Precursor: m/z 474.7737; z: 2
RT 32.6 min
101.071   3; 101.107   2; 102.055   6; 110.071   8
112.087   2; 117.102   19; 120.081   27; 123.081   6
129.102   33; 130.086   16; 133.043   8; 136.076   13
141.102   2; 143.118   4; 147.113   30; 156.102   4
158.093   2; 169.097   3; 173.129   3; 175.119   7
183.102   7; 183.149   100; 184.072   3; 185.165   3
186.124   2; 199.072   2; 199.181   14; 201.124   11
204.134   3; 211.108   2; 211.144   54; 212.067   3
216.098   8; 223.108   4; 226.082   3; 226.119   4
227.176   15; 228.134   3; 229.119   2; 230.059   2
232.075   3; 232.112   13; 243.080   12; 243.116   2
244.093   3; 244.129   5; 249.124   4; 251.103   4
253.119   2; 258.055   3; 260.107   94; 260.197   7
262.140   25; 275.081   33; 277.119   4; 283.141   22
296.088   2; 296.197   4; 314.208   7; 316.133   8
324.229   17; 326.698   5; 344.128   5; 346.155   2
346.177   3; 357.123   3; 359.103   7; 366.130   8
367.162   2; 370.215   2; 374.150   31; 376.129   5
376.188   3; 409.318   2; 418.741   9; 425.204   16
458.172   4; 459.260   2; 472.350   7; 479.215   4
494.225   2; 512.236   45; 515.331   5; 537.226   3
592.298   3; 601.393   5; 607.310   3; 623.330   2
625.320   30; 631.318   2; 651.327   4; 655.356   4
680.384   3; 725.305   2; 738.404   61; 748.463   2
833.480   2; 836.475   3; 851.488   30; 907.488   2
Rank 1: PLLISYDK
Probability: 0.99
Modifications: none; Chemical formula: C45H73N9O13; Precursor error: +0.1 ppm; Share of listed intensity explained: 53%; Cleavages seen: 7 of 7; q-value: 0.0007; Observed mass: 947.533 Da; Stretches of unproven order: none
Annotation: 183.149 a2 | 738.404 y6 | 211.144 b2 | 512.236 y4 | 129.102 y1-H2O | 851.488 y7 | 147.113 y1 | 625.320 y5 | 262.140 y2 | 324.229 b3 | 425.204 y3 | 130.086 y1-NH3 | 227.176 int. LL | 199.181 int. LL-CO | 136.076 immonium Y | 201.124 int. IS | 366.130 int. SYD | 314.208 int. LIS | 244.129 y2-H2O | 223.108 int. SY-CO | 296.197 int. LIS-H2O | 251.103 int. SY | 479.215 int. ISYD | 173.129 int. IS-CO | 607.310 y5-H2O | 494.225 y4-H2O | 833.480 y7-H2O | 101.107 immonium K

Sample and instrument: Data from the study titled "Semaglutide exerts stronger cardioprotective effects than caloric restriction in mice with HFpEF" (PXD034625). Sample: Mus musculus. Sample details: material: blood plasma. Digestion of the proteins employed trypsin. Peptides were fragmented with HCD.